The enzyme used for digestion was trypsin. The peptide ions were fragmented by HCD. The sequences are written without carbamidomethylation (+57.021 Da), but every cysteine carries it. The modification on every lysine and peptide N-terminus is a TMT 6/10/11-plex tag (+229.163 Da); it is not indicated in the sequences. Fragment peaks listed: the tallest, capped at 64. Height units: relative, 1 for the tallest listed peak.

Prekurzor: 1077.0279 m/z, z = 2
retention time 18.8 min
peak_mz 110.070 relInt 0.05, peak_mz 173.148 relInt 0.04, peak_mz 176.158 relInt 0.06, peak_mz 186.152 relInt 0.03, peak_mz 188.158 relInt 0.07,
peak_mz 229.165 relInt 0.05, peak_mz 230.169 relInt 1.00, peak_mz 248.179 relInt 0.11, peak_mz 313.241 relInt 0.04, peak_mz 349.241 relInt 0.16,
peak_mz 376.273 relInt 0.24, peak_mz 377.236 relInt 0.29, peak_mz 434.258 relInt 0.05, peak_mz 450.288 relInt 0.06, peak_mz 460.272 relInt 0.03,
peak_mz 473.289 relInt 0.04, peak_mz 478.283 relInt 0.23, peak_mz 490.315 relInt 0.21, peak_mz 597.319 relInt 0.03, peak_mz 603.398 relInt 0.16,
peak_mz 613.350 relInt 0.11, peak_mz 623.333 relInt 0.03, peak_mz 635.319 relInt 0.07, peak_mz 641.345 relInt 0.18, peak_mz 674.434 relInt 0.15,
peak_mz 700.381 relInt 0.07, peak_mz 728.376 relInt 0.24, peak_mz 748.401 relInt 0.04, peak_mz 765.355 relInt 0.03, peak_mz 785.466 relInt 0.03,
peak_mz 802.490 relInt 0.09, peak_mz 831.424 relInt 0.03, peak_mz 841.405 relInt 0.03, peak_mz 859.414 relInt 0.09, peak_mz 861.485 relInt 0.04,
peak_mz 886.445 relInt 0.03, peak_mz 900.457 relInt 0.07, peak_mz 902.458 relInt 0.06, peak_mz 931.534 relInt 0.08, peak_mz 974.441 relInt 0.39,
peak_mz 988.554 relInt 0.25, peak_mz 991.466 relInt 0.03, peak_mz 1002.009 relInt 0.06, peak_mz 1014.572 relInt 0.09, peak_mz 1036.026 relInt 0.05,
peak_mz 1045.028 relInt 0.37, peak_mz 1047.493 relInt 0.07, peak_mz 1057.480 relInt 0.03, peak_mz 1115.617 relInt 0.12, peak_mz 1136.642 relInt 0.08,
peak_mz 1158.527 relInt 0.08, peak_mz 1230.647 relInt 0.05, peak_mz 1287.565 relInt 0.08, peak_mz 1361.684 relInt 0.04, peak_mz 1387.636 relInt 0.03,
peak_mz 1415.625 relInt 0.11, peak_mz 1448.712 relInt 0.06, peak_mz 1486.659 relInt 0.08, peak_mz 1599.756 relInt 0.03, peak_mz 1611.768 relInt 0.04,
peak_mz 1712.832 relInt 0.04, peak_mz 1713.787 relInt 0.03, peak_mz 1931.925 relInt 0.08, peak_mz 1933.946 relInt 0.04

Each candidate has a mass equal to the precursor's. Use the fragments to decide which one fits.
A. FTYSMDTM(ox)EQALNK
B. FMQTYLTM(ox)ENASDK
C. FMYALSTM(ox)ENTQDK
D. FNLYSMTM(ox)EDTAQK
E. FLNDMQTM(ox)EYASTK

Result: A, FTYSMDTM(ox)EQALNK. The b and y ions that match come to 12 for A, 3 for B, 2 for C, 2 for D and 3 for E.

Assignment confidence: near certain, 99%
Peak identities:
m/z 230.17: tag ion
m/z 349.24: a1
m/z 376.27: y1
m/z 377.24: b1
m/z 450.29: a2
m/z 460.27: b2-H2O
m/z 473.29: y2-NH3
m/z 478.28: b2
m/z 490.32: y2
m/z 603.40: y3
m/z 613.35: a3
m/z 623.33: b3-H2O
m/z 641.35: b3
m/z 674.43: y4
m/z 700.38: a4
m/z 728.38: b4
m/z 785.47: y5-NH3
m/z 802.49: y5
m/z 831.42: a5
m/z 841.41: b5-H2O
m/z 859.41: b5
m/z 931.53: y6
m/z 974.44: b6
m/z 1014.57: y7-CH4SO
m/z 1045.03: prec-CH4SO++
m/z 1057.48: b7-H2O
m/z 1115.62: y8-CH4SO
m/z 1158.53: b8-CH4SO
m/z 1230.65: y9-CH4SO
m/z 1287.57: b9-CH4SO
m/z 1361.68: y10-CH4SO
m/z 1415.63: b10-CH4SO
m/z 1448.71: y11-CH4SO
m/z 1486.66: b11-CH4SO
m/z 1611.77: y12-CH4SO
m/z 1712.83: y13-CH4SO
m/z 1713.79: b13-CH4SO